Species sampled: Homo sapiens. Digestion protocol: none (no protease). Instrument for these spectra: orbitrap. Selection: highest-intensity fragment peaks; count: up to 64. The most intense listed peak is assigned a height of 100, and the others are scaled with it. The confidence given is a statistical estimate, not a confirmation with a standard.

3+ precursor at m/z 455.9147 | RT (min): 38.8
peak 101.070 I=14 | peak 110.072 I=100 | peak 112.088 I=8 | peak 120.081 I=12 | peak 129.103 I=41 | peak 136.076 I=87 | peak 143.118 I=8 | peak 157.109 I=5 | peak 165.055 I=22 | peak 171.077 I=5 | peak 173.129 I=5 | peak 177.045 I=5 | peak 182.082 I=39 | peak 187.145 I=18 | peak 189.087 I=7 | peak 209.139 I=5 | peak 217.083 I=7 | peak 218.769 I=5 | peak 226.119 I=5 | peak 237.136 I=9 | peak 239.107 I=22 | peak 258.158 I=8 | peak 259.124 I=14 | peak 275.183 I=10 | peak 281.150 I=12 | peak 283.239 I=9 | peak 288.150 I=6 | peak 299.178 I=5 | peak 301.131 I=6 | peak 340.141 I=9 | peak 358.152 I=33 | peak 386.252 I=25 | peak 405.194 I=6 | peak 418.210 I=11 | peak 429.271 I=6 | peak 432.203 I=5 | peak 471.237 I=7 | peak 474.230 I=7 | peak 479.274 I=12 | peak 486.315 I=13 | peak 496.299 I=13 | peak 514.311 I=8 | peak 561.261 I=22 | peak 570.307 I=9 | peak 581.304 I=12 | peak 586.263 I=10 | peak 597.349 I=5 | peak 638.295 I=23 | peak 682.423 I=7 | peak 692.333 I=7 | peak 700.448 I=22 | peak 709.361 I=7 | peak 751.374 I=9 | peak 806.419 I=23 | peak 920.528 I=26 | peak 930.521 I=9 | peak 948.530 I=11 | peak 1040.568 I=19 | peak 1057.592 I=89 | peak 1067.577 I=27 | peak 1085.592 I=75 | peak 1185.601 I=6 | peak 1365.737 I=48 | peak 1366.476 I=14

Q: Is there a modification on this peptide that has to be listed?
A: No, nothing to report.

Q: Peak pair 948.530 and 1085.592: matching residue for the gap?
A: Spacing 137.062 -> histidine (H), residue mass 137.059.

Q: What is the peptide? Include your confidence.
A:
1. RTKQTLGYHVY [99%]

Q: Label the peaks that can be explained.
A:
  101.070 imm(Q)
  110.072 imm(H)
  112.088 imm(R-NH3)
  136.076 imm(Y)
  182.082 y1
  209.139 int. HV-CO
  237.136 int. HV
  258.158 b2
  281.150 y2
  299.178 b5-H2O(2+)
  301.131 int. YH
  358.152 int. GYH
  386.252 b3
  418.210 y3
  471.237 int. LGYH
  486.315 a4
  496.299 b4-H2O
  514.311 b4
  597.349 b5-H2O
  638.295 y5
  751.374 y6
  920.528 a8
  930.521 b8-H2O
  948.530 b8
  1057.592 a9
  1067.577 b9-H2O
  1085.592 b9
  1365.737 parent

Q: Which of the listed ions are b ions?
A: b2, b3, b4, b8 and b9.

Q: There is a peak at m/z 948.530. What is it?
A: The ion at m/z 948.530 is b8, corresponding to the first 8 residues (RTKQTLGY), charge 1+.